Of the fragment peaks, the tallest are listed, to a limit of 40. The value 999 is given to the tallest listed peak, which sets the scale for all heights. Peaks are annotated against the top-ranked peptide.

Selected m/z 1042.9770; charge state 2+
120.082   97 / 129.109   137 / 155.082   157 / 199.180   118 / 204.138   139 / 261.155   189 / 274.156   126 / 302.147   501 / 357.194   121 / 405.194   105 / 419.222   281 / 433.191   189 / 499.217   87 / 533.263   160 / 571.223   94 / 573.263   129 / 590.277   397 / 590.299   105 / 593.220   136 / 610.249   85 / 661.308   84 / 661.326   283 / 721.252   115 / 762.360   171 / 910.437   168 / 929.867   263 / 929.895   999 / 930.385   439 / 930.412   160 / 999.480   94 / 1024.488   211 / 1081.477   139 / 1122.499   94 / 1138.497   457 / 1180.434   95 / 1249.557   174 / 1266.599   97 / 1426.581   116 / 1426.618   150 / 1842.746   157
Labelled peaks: 120.082 -> imm(F), 155.082 -> internal PG, 199.180 -> a2, 204.138 -> y2, 261.155 -> y3, 302.147 -> internal PGF, 419.222 -> y5, 433.191 -> internal PGFM, 533.263 -> y6, 573.263 -> y7-NH3, 590.299 -> y7, 593.220 -> internal PGFMC[+57.0215], 661.326 -> y8, 762.360 -> y9, 929.895 -> y19++, 930.412 -> b8-NH3, 1024.488 -> y11, 1081.477 -> y12, 1138.497 -> y13, 1249.557 -> y14-NH3, 1426.618 -> y15
Rank 1: IIPGFMC[+57.0215]QGGDFTAGNGTGGK
Reliability: 99%
Mods: carbamidomethylation on C7
Bonds covered: 12 of 20
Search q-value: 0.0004

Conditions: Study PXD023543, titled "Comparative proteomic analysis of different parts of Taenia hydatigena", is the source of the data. The sample under study is from Taenia hydatigena. The peptides come from proteins digested with trypsin. Recorded on TripleTOF 5600.